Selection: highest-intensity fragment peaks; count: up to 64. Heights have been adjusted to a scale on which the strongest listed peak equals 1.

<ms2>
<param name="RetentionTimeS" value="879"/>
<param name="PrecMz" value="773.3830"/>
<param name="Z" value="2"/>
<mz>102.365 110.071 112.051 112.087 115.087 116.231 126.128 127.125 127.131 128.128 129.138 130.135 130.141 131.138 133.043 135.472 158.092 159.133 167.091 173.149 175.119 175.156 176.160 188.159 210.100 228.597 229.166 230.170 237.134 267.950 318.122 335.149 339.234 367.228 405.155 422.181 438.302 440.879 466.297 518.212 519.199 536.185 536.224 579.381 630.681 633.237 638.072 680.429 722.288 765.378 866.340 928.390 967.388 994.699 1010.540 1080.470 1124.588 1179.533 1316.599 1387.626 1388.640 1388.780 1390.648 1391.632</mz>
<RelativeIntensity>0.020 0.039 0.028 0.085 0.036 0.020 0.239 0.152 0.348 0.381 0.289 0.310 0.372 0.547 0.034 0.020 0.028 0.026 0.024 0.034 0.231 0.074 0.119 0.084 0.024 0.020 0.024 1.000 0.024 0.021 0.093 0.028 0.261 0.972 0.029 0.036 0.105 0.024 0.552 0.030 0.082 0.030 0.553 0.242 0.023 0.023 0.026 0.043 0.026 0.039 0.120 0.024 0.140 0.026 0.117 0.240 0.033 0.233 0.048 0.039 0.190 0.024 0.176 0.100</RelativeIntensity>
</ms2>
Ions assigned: {"110.071": "imm. H", "112.087": "imm. R-NH3", "133.043": "imm. C(cam)", "158.092": "y1-NH3", "175.119": "y1", "318.122": "y2-NH3", "335.149": "y2", "405.155": "y3-NH3", "422.181": "y3", "518.212": "y4-H2O", "519.199": "y4-NH3", "536.224": "y4", "633.237": "y5-H2O", "722.288": "y6", "866.340": "y8", "967.388": "y9", "1080.470": "y10", "1179.533": "y11", "1316.599": "y12"}
Candidates, best first: {"TKHVLTGSADNSC[Carbamidomethyl]R": "99%"}
Molecular formula: C61H104N22O23S; Precursor error: +9.6 ppm; Intensity explained: 22%; Bond coverage: 10 of 13; Source protein: Eukaryotic translation initiation factor 3 subunit I (EIF3I, Q13347); Taxon: Homo sapiens; Neutral mass: 1544.751 Da

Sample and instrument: The analysed material came from Homo sapiens. Frag. method: HCD.